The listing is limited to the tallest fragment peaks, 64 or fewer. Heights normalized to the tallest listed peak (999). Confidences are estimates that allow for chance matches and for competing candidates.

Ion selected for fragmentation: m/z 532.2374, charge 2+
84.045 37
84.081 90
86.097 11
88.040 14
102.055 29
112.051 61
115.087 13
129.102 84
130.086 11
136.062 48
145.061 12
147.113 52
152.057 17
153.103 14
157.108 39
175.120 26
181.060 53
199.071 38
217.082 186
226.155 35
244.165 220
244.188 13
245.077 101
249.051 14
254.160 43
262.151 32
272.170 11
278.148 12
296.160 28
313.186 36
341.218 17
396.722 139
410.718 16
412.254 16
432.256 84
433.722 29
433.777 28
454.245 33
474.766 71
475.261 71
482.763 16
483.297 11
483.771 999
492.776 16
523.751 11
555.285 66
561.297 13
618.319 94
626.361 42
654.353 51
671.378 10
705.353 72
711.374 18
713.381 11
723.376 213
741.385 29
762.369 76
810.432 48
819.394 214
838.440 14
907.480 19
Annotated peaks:
y1 175.120
y2 262.151
y4 432.256
y5 561.297
y6 618.319
y7 705.353
y8 762.369
y9 819.394
b2 245.077
y1-H2O 157.108
a1 88.040
a2 217.082
immonium E-H2O 84.045
immonium L/I 86.097
immonium E 102.055
First choice: DQ[Deamidated]GGSGEGLSR (0.98)
PTMs: deamidation on Q2
Monoisotopic mass: 1062.4578 Da
Precursor mass error: +2.3 ppm
Matched intensity: 26%
Bond coverage: 8 of 10
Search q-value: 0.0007
Observed mass: 1062.460 Da

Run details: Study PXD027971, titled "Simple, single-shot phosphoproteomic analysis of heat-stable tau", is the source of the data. Species listed for the study: Macaca mulatta and Rattus norvegicus. Digestion of the proteins employed trypsin. The spectra were recorded on Q Exactive.